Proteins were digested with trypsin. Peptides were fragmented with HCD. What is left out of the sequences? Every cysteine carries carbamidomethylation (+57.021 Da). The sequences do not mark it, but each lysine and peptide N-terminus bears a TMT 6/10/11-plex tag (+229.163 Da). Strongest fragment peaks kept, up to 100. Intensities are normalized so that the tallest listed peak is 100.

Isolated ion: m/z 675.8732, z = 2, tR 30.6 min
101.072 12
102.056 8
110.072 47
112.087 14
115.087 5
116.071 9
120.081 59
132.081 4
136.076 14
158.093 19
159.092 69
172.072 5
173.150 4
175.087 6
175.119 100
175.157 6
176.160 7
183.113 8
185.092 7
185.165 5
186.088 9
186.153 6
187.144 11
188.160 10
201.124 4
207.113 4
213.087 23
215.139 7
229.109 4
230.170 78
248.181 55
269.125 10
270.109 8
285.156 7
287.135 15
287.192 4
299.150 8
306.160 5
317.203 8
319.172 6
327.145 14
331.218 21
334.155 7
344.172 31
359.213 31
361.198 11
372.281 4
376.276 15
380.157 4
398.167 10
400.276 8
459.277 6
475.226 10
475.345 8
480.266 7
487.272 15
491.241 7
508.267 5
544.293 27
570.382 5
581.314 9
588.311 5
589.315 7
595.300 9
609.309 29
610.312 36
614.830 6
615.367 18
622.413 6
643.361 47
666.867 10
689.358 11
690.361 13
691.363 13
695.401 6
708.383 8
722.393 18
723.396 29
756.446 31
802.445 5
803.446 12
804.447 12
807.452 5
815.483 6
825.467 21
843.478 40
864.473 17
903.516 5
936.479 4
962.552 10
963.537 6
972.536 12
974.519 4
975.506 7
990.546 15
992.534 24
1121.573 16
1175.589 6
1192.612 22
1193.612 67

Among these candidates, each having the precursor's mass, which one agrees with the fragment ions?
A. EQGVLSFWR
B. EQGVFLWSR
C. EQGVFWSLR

EQGVLSFWR (A). Matched b and y fragment ions: 15 for A, 10 for B and 9 for C.

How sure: 0.99
Peak labels: 175.119 = y1, 361.198 = y2, 508.267 = y3, 595.300 = y4, 708.383 = y5, 807.452 = y6, 864.473 = y7, 992.534 = y8, 359.213 = b1, 487.272 = b2, 544.293 = b3, 643.361 = b4, 756.446 = b5, 843.478 = b6, 990.546 = b7, 158.093 = y1-NH3, 344.172 = y2-NH3, 491.241 = y3-NH3, 691.363 = y5-NH3, 974.519 = y8-H2O, 975.506 = y8-NH3, 825.467 = b6-H2O, 972.536 = b7-H2O, 331.218 = a1, 459.277 = a2, 615.367 = a4, 815.483 = a6, 962.552 = a7, 666.867 = p-H2O++, 183.113 = internal-LS-H2O, 186.088 = internal-QG, 201.124 = internal-LS, 285.156 = internal-QGV, 306.160 = internal-FW-CO, 334.155 = internal-FW, 101.072 = Q immonium, 102.056 = E immonium, 112.087 = R-NH3 immonium, 120.081 = F immonium, 159.092 = W immonium, 230.170 = whole tag